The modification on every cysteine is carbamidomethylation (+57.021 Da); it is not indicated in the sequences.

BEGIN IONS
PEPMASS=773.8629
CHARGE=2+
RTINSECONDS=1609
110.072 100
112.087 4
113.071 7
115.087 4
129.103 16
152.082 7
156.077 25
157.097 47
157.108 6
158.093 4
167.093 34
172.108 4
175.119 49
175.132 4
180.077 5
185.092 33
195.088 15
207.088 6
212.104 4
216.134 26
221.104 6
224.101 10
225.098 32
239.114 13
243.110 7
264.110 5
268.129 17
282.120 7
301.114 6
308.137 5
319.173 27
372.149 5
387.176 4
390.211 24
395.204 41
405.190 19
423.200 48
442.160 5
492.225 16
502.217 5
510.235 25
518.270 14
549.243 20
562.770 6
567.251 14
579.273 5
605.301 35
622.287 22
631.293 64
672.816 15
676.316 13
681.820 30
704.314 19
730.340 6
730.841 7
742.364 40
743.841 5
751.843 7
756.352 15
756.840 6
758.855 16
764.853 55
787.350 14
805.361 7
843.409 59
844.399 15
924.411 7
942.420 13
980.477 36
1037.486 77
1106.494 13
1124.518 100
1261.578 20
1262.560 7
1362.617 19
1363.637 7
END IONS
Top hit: SPTHSGHTHSQAGSR (very strong)
Modified residues: none | Elemental formula: C61H95N25O23 | Precursor mass error: +5.2 ppm | Matched intensity: 84% | Backbone bonds with an ion: 13 of 14 | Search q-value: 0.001 | Protein: Filaggrin-2 (FLG2, Q5D862) | Protein positions: 2193-2207 | Neutral mass: 1545.711 Da | Cleavage: one end was not made by the enzyme
Peak assignments: immonium H = 110.072, immonium R-NH3 = 112.087, a2 = 157.097, y1-H2O = 157.108, y1-NH3 = 158.093, int GH-CO = 167.093, y1 = 175.119, b2 = 185.092, int GH = 195.088, int HS-H2O = 207.088, int TH-H2O = 221.104, int HS = 225.098, int TH = 239.114, int HSG-H2O = 264.110, b3-H2O = 268.129, int HSG = 282.120, y3 = 319.173, y4 = 390.211, a4 = 395.204, b4-H2O = 405.190, b4 = 423.200, b5-H2O = 492.225, b5 = 510.235, y5 = 518.270, b6-H2O = 549.243, y11²⁺ = 562.770, b6 = 567.251, y6 = 605.301, y12-H2O²⁺ = 622.287, y12²⁺ = 631.293, y13-H2O²⁺ = 672.816, a7 = 676.316, y13²⁺ = 681.820, b7 = 704.314, y14²⁺ = 730.340, y14²⁺ 13C = 730.841, y7 = 742.364, precursor-H2O²⁺ = 764.853, b8-H2O = 787.350, b8 = 805.361, y8 = 843.409, b9-H2O = 924.411, b9 = 942.420, y9 = 980.477, y10 = 1037.486, y11 = 1124.518, y12 = 1261.578, y13 = 1362.617

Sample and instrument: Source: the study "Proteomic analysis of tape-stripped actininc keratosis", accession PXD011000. Source species: Homo sapiens. Tape-stripped stratum corneum; RapiGest extraction with sonication and heating, TCEP reduction, iodoacetamide alkylation, trypsin digestion, Oasis HLB desalting; label-free LC-MS/MS on Q Exactive. The sample: material: skin stratum corneum (tape strip); clinical group: actinic keratosis lesion. Digestion enzyme: trypsin. Recorded with HCD fragmentation (instrument: Q Exactive).